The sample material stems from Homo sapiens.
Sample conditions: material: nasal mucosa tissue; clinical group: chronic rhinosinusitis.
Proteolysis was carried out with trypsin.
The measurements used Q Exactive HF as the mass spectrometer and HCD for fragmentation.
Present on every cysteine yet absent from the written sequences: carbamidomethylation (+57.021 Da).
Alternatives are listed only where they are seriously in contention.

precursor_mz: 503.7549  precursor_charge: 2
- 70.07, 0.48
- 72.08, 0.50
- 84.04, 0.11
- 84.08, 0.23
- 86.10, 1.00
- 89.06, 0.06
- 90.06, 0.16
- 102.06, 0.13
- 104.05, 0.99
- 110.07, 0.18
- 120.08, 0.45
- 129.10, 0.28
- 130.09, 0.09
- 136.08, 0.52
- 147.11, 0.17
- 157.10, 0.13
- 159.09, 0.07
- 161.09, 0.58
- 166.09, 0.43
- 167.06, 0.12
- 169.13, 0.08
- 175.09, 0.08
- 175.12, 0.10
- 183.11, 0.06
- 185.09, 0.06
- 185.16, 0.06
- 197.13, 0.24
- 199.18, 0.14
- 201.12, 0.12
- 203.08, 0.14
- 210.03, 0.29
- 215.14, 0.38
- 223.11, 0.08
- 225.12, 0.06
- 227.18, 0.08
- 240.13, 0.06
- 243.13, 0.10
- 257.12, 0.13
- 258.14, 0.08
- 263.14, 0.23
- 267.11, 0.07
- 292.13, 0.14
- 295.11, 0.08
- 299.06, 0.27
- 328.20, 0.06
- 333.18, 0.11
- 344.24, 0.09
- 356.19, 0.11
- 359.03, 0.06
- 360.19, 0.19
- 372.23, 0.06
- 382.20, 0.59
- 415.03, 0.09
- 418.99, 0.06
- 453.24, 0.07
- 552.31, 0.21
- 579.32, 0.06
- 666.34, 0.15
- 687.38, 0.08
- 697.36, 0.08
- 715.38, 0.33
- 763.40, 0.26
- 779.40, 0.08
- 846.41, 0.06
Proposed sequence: not identified
Precursor neutral mass: 1005.495 Da